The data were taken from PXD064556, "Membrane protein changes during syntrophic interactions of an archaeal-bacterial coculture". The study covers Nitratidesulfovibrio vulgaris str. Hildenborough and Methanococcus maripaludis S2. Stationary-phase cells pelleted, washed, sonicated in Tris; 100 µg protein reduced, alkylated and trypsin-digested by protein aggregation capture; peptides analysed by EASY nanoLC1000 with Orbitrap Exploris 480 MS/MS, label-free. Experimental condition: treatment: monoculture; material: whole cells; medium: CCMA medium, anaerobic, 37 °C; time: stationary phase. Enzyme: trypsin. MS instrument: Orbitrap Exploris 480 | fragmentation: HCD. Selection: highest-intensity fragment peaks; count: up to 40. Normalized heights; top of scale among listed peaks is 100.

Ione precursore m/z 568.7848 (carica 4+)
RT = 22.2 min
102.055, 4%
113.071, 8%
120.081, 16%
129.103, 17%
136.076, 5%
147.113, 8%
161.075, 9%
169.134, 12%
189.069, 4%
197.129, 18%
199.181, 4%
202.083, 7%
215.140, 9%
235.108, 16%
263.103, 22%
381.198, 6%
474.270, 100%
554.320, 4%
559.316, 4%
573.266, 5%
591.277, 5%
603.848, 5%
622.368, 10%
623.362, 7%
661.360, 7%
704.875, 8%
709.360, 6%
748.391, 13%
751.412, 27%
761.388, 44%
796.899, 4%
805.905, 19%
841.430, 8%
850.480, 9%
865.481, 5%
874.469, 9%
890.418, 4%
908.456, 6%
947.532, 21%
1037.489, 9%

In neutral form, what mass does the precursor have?
That works out to 2271.110 Da: (m/z − 1.00728) × 4.

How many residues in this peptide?
It contains 20 residues.

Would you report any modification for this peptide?
None to report.

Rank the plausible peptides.
ELSNFADSSDVNKIEYANKK
Chance of being right: 99%

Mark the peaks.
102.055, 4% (a1+)
113.071, 8% (unknown)
120.081, 16% (imm F)
129.103, 17% (y1-H2O+)
136.076, 5% (imm Y)
147.113, 8% (y1+)
161.075, 9% (unknown)
169.134, 12% (unknown)
189.069, 4% (unknown)
197.129, 18% (unknown)
199.181, 4% (unknown)
202.083, 7% (unknown)
215.140, 9% (a2+)
235.108, 16% (unknown)
263.103, 22% (unknown)
381.198, 6% (unknown)
474.270, 100% (unknown)
554.320, 4% (y9++)
559.316, 4% (unknown)
573.266, 5% (b5-H2O+)
591.277, 5% (b5+)
603.848, 5% (y10++)
622.368, 10% (unknown)
623.362, 7% (unknown)
661.360, 7% (y11++)
704.875, 8% (y12++)
709.360, 6% (unknown)
748.391, 13% (y13++)
751.412, 27% (unknown)
761.388, 44% (unknown)
796.899, 4% (y14-H2O++)
805.905, 19% (y14++)
841.430, 8% (y15++)
850.480, 9% (unknown)
865.481, 5% (y7+)
874.469, 9% (unknown)
890.418, 4% (unknown)
908.456, 6% (unknown)
947.532, 21% (unknown)
1037.489, 9% (unknown)

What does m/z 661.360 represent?
m/z 661.360 = y11++; the last 11 residues (DVNKIEYANKK), charge 2+.

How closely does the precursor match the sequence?
Computed m/z 568.7828, giving +3.6 ppm error.

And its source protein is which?
Indolepyruvate oxidoreductase subunit IorA (iorA2, Q6LZB6, Methanococcus maripaludis), residues 209 to 228.